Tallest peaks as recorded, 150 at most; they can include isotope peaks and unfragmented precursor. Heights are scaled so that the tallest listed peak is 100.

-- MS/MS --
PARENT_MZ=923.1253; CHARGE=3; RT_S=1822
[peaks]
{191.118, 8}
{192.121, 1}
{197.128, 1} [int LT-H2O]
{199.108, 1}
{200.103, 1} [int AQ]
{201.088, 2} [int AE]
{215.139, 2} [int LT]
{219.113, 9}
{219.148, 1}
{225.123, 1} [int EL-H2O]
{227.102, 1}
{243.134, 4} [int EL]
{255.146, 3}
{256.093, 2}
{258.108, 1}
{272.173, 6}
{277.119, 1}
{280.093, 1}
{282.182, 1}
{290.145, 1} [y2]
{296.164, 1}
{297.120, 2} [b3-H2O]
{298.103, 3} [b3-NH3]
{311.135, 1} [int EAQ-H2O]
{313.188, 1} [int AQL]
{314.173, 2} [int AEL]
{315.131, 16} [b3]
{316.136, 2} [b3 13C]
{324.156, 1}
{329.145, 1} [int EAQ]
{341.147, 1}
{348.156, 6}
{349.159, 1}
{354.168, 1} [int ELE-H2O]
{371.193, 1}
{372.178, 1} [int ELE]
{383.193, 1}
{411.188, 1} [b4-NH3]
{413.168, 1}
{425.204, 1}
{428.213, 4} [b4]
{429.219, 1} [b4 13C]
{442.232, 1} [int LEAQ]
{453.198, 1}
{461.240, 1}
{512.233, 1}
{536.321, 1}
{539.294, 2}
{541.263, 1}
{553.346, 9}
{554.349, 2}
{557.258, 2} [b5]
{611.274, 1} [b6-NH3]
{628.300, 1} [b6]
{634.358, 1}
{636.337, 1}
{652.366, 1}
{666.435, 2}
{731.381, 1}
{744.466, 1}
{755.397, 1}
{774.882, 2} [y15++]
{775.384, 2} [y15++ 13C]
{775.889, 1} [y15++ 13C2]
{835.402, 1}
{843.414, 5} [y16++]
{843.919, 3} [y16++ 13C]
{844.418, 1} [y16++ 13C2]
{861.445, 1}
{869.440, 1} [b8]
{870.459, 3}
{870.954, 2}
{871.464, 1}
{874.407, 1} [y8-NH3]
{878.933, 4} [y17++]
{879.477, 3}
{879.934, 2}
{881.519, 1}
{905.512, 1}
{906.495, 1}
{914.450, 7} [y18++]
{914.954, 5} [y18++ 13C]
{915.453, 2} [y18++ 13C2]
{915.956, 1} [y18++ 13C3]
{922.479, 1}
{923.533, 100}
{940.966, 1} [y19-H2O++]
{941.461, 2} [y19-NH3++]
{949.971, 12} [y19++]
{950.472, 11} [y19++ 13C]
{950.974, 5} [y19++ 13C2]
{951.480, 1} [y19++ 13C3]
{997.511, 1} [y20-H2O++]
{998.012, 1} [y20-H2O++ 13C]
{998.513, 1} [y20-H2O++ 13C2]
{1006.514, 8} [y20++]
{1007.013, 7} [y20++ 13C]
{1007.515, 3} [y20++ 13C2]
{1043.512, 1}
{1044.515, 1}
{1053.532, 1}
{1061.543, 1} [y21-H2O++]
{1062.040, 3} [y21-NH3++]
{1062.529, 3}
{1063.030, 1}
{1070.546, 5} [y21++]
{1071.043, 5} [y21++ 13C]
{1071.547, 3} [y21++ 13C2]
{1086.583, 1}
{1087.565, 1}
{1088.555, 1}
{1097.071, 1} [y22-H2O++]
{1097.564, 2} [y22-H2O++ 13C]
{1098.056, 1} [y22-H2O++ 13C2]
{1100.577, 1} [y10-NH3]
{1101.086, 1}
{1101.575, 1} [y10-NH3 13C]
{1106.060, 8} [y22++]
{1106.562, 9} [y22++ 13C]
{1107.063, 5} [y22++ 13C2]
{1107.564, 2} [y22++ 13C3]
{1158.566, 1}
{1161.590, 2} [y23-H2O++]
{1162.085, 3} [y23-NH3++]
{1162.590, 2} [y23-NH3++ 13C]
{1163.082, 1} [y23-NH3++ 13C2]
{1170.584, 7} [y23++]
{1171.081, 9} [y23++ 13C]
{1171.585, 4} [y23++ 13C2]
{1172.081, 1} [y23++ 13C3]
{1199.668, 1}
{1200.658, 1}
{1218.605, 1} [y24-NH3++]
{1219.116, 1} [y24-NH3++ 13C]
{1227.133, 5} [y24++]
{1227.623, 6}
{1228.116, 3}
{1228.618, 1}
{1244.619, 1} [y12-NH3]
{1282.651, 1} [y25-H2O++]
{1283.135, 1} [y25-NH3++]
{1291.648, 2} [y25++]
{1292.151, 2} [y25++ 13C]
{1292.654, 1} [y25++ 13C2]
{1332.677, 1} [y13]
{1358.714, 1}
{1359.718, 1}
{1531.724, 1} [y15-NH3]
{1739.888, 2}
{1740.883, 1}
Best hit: NAELEAQLAAAHSEASGLLTASGERDR
Confidence: 99%
Modifications: none | Calculated mass: 2766.3533 Da | Intensity explained: 52% | Cleavages seen: 13 of 26 | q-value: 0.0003 | Source protein: Putative Outer membrane protein, OmpA/MotB family (NITMOv2_0198, A0A0K2G6R5) | Position in protein: 172-198 | Organism: Nitrospira moscoviensis | Observed mass: 2766.354 Da | Order not shown by the fragments: N1-A2, S13-E14, A15-R25, D26-R27

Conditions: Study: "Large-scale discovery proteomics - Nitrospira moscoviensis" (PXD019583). Source organism: Nitrospira moscoviensis. Sample details: strain: M-1; genome: NZ_CP011801.1; material: cells; medium: NOB mineral salts medium with nitrite; setting: membrane bioreactor, steady state; extract: membrane protein fraction (DDM solubilised). The peptides come from proteins digested with trypsin. The instrument was Q Exactive.